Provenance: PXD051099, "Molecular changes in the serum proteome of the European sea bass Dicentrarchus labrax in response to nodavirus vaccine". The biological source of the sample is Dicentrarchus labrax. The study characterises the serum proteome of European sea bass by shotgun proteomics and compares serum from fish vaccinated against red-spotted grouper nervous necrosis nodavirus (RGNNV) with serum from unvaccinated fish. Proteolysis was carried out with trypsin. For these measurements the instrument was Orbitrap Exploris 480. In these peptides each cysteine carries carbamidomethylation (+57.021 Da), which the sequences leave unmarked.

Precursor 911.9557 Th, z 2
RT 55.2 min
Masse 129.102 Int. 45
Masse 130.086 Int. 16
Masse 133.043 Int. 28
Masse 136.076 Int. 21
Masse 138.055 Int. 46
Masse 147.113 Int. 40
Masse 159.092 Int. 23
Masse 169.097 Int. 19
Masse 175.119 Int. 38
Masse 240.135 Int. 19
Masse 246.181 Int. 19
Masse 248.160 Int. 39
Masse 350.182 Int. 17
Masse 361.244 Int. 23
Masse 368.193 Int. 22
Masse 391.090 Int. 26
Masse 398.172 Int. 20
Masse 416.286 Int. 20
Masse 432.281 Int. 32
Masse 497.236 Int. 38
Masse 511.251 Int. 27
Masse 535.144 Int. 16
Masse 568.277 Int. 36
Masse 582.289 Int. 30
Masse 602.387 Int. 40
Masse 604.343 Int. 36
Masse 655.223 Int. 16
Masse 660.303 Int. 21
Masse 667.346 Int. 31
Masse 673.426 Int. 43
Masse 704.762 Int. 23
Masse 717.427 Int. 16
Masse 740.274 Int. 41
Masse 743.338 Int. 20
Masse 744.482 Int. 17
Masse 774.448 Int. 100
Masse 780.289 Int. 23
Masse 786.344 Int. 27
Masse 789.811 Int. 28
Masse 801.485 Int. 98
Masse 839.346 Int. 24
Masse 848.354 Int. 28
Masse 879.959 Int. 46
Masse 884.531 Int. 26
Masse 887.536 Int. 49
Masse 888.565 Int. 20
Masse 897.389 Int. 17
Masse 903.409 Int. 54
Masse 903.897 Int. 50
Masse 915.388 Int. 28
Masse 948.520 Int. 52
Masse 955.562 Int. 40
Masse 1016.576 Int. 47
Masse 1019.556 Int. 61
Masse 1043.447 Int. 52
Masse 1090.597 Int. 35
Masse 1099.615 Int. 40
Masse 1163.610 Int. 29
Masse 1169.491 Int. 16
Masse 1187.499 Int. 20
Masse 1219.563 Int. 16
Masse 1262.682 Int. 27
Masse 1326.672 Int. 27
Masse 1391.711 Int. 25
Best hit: [Gln->pyro-Glu]-QKQEYM[Oxidation]ELGLTQTVR
Certainty: firm, 99%
Lower-ranked matches: none
Modified residues: cyclisation to pyroglutamate on the N-terminus and oxidation on M6
Theoretical neutral mass: 1821.8931 Da
Share of listed intensity explained: 32%
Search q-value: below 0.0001
Protein match: Carboxylic ester hydrolase (ces3, A0A8C4HKP1)
Residues: 513-527
Protein's organism: Dicentrarchus labrax
Assignments:
| m/z | ion |
|---|---|
| 136.076 | imm(Y) |
| 175.119 | y1 |
| 240.135 | b2 |
| 350.182 | b3-H2O |
| 368.193 | b3 |
| 497.236 | b4 |
| 604.343 | y5 |
| 660.303 | b5 |
| 717.427 | y6 |
| 743.338 | b6-CH4SO |
| 774.448 | y7 |
| 879.959 | prec-CH4SO++ |
| 887.536 | y8 |
| 1016.576 | y9 |
| 1099.615 | y10-CH4SO |
| 1163.610 | y10 |
| 1219.563 | b10 |
| 1262.682 | y11-CH4SO |
| 1326.672 | y11 |
| 1391.711 | y12-CH4SO |